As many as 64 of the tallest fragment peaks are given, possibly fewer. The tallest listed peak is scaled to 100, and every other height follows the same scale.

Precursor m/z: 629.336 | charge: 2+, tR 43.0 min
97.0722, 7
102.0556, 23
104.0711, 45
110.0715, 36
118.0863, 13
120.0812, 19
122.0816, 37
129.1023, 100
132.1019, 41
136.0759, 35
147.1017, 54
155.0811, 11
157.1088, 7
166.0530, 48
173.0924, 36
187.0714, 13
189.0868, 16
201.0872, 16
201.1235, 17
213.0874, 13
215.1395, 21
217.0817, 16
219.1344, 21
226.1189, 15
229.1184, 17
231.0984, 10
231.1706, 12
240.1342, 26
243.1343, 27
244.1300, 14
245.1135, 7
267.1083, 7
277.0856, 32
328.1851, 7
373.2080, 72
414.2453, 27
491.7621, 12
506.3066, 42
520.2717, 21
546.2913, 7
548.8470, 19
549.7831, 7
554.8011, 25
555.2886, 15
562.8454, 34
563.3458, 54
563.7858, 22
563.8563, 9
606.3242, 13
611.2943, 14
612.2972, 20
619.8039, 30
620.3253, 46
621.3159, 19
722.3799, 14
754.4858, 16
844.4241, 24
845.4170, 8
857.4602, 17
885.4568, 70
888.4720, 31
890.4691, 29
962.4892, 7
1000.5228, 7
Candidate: KERPPNYPGSL
Est. probability: 99%
Alternatives: none in contention
Intensity explained: 31%
Protein's organism: Homo sapiens
Observed mass: 1256.657 Da
Ion assignments:
102.0556,Imm-E
132.1019,y1+
136.0759,Imm-Y
201.1235,y2-H2O+
219.1344,y2+
240.1342,b2-H2O+
373.2080,y4+
414.2453,b3+
491.7621,b8++
520.2717,b9++
563.7858,b10++
620.3253,p-H2O++
844.4241,y8+
857.4602,a7+
885.4568,b7+
1000.5228,y9+

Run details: Sample origin: Homo sapiens. The study asks how the aminopeptidase ERAP2 shapes the peptide repertoire presented by HLA-B*40:02, an MHC class I allele linked to ankylosing spondylitis. HLA-B*40:02-bound peptides from wild-type and CRISPR ERAP2-knockout C1R-B*40:02 transfectant cells were compared by label-free quantitative LC-MS/MS, with three independent preparations per cell line. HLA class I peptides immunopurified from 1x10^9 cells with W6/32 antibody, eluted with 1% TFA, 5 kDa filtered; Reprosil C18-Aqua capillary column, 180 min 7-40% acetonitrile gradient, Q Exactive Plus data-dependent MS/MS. Experimental condition: strain: HMy2.C1R transfected with HLA-B*40:02; material: B lymphoblastoid cells; extract: HLA class I-bound peptides (W6/32 immunoaffinity, acid elution). The peptides were not produced by a protease digestion step. Which fragmentation method? HCD.